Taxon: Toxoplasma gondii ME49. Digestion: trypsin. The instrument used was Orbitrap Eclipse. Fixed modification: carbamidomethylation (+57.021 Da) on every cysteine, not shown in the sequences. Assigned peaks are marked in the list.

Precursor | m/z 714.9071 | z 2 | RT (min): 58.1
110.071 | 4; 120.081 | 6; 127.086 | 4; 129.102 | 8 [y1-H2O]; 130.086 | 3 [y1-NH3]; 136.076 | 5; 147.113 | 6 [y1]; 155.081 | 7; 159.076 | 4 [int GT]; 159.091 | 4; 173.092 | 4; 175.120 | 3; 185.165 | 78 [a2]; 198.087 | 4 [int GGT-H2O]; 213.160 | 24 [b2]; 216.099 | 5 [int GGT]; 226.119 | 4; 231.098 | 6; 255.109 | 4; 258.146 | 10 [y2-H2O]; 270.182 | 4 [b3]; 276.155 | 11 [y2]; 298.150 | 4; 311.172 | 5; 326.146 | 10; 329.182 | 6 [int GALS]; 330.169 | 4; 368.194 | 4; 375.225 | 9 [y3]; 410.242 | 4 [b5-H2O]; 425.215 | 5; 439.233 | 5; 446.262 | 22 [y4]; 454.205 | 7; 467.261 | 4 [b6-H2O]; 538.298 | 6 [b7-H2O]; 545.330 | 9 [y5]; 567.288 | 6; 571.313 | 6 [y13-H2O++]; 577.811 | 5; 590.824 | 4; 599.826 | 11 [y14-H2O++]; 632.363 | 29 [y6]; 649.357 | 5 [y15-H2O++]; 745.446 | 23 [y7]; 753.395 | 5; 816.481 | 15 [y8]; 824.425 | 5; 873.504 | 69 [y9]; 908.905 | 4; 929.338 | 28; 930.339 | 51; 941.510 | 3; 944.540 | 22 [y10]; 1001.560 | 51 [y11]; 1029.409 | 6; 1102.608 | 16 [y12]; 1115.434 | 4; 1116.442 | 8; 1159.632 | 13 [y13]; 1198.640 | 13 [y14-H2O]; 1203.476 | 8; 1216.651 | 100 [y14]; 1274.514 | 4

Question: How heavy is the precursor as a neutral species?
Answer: By the relation M = (m/z − 1.00728) × 2, M is 1427.800 Da.

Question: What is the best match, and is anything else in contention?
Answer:
- LVGGTGAGALSVAVEK (high, 99%)

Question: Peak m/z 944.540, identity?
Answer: m/z 944.540 is identified as y10, representing the last 10 residues (AGALSVAVEK), charge 1+.

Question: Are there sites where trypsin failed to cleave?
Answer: No, none.

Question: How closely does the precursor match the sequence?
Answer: Since the calculated m/z is 714.9065, the error works out to +0.9 ppm.